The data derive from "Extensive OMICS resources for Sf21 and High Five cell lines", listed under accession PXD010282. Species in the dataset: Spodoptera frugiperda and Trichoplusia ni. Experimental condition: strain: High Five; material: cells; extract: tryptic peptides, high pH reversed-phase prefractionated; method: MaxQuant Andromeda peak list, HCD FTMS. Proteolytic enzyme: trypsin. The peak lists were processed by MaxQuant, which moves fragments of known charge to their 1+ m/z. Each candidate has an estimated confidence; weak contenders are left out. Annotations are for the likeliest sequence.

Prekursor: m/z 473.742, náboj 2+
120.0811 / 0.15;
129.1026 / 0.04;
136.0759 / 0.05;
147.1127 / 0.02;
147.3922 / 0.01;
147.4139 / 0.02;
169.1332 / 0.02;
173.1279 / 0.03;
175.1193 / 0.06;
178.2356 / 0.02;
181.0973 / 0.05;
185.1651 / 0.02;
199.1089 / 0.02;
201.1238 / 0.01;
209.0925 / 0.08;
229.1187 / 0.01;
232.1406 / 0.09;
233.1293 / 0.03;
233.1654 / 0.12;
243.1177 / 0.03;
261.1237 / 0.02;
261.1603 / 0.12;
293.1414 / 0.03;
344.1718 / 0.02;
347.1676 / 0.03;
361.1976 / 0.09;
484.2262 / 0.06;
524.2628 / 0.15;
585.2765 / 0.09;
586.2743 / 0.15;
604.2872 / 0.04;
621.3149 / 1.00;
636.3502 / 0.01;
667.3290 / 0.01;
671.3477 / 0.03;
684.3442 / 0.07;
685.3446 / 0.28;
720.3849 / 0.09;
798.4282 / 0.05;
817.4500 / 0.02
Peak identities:
* 175.12 = y1 +R
* 361.20 = y2 +W
* 524.26 = y3 +Y
* 621.31 = y4 +P
* 720.38 = y5 +V
* 344.17 = y2-NH3
* 604.29 = y4-NH3
* 209.09 = b2-H2O
* 199.11 = a2
* 233.13 = internal PY-CO
* 261.12 = internal PY
* 136.08 = imm(Y)
Candidates, best first:
* EPVPYWR (confident, 99%)
Modifications: none
Molecular formula: C46H63N11O11